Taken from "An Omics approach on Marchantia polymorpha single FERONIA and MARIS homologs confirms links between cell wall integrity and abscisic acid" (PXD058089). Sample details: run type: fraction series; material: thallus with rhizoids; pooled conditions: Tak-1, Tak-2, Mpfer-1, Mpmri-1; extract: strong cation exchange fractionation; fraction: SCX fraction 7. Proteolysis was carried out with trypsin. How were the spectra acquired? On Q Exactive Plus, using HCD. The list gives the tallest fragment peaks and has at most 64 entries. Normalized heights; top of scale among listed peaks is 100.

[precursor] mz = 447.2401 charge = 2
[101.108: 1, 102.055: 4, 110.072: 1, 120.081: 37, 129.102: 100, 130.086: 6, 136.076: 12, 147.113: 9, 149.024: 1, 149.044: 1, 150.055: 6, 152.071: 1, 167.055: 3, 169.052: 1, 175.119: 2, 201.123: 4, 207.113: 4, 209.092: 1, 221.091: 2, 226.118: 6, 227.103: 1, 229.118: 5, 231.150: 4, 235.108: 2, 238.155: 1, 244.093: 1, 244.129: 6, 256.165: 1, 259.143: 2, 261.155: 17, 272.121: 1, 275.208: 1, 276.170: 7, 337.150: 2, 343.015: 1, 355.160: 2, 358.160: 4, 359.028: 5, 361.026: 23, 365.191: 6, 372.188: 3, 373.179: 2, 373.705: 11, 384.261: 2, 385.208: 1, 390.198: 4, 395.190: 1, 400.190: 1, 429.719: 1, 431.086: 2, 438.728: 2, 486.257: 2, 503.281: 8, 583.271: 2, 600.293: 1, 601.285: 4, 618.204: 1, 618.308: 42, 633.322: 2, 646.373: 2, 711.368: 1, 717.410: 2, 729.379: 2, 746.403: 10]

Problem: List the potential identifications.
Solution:
#1 FKDLENK: 99%

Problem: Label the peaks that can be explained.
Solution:
ion	m/z
y1-H2O	129.10
y5	618.31
Imm-F	120.08
y2	261.16
y6(2+)	373.71
y6	746.40
y1	147.11
y4	503.28
b2	276.17
y1-NH3	130.09
y2-NH3	244.13
y6-NH3(2+)	365.19
internal DL	229.12
y3	390.20
y5-NH3	601.29
internal DL-CO	201.12
Imm-E	102.06
internal DLE	358.16
y3-H2O	372.19
precursor-NH3(2+)	438.73
b5	633.32
b2-NH3	259.14
y4-NH3	486.26
y6-NH3	729.38
y5-H2O	600.29
Imm-K	101.11
internal EN	244.09

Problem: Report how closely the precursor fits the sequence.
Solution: Theory gives m/z 447.2400; the error is then +0.2 ppm.

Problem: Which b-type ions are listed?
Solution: b2 and b5.

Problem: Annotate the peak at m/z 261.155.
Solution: It is y2 at m/z 261.155: the last 2 residues (NK), charge 1+.

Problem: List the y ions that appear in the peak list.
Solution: y1, y2, y3, y4, y5 and y6.